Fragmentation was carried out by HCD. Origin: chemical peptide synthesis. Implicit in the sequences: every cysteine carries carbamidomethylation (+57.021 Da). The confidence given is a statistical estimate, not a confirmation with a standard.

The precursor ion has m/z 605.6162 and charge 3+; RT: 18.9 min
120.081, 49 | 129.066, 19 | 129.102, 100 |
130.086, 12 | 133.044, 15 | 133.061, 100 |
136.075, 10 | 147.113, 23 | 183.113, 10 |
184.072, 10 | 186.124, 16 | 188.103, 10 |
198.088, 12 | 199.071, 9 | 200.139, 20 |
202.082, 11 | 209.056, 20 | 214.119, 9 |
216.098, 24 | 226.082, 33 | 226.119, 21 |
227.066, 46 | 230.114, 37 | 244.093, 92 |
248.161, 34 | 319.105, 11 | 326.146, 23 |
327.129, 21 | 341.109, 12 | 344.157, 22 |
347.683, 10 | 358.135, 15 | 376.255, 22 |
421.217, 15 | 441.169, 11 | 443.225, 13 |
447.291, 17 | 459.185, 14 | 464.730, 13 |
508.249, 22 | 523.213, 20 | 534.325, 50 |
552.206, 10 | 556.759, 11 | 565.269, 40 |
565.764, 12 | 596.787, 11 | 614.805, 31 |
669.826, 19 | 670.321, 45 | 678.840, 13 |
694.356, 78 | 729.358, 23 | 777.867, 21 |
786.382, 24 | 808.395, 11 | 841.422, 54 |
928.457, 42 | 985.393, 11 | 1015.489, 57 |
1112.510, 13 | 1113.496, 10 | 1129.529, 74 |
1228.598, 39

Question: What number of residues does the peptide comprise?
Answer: It has 16 residues.

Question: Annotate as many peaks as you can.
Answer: 120.081 [immonium F], 129.102 [y(1)-H2O], 130.086 [y(1)-NH3], 133.044 [immonium C(cam)], 147.113 [y(1)], 184.072 [NS-H2O internal], 186.124 [VN-CO internal], 200.139 [AK internal], 202.082 [NS internal], 214.119 [VN internal], 216.098 [a(2)], 226.082 [b(2)-H2O], 227.066 [b(2)-NH3], 230.114 [TQ internal], 244.093 [b(2)], 248.161 [y(2)], 319.105 [CSA internal], 326.146 [QNT-H2O internal], 341.109 [b(3)-NH3], 344.157 [QNT internal], 347.683 [y(6)++], 358.135 [b(3)], 376.255 [y(3)], 421.217 [y(7)++], 441.169 [b(4)-H2O], 443.225 [NTQV internal], 447.291 [y(4)], 459.185 [b(4)], 464.730 [y(8)++], 508.249 [y(9)++], 534.325 [y(5)], 556.759 [y(10)-NH3++], 565.269 [y(10)++], 614.805 [y(11)++], 669.826 [y(12)-H2O++], 670.321 [y(12)-NH3++], 678.840 [y(12)++], 694.356 [y(6)], 729.358 [y(13)++], 777.867 [y(14)-NH3++], 786.382 [y(14)++], 841.422 [y(7)], 928.457 [y(8)], 1015.489 [y(9)], 1112.510 [y(10)-NH3], 1129.529 [y(10)], 1228.598 [y(11)]

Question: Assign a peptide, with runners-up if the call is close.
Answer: DQNTQVNSSFCSAKTK
P(correct): 0.99

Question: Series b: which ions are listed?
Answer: b2, b3 and b4.

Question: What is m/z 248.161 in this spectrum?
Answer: m/z 248.161, ion y(2), the last 2 residues (TK), charge 1+.